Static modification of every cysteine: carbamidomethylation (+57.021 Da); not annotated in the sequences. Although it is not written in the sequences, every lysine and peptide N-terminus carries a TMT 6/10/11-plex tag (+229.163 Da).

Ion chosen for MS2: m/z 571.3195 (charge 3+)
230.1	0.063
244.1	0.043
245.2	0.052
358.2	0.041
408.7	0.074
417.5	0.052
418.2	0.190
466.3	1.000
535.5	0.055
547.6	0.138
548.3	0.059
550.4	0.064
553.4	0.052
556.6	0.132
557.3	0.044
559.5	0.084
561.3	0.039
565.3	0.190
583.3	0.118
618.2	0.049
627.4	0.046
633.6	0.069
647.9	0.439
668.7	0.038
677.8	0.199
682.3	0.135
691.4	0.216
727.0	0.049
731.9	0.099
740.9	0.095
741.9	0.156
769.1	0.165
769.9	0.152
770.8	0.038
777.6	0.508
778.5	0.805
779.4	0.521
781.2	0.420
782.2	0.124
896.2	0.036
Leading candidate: QTKDYAESVGR - almost certain
Mods: only the fixed ones | Formula: C68[13C]8H124N18[15N]2O24 | Monoisotopic mass: 1710.9306 Da | Mass error: +3.5 ppm | Intensity explained: 50% | Cleavages seen: 8 of 10 | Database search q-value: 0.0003 | Species: Homo sapiens | Neutral mass: 1710.937 Da
Matched peaks: 466.3 b4++, 647.9 b7++, 781.2 y7, 691.4 b8++, 677.8 y10++, 418.2 y4, 565.3 precursor-H2O+++, 682.3 b8-H2O++, 782.2 y7 isotope, 583.3 b6++, 731.9 b9-H2O++, 740.9 b9++, 408.7 b3++, 627.4 y9++, 358.2 b1, 896.2 y8

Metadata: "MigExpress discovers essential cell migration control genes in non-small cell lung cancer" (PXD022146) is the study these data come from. The sample is from Homo sapiens. Sample details: material: cultured cells (cell lysate); medium: RPMI with 10% FBS. Proteins were digested with trypsin. The instrument in this experiment was Orbitrap Fusion Lumos; ions were fragmented by CID. Fragment masses are of low resolution, good to about 0.5 m/z.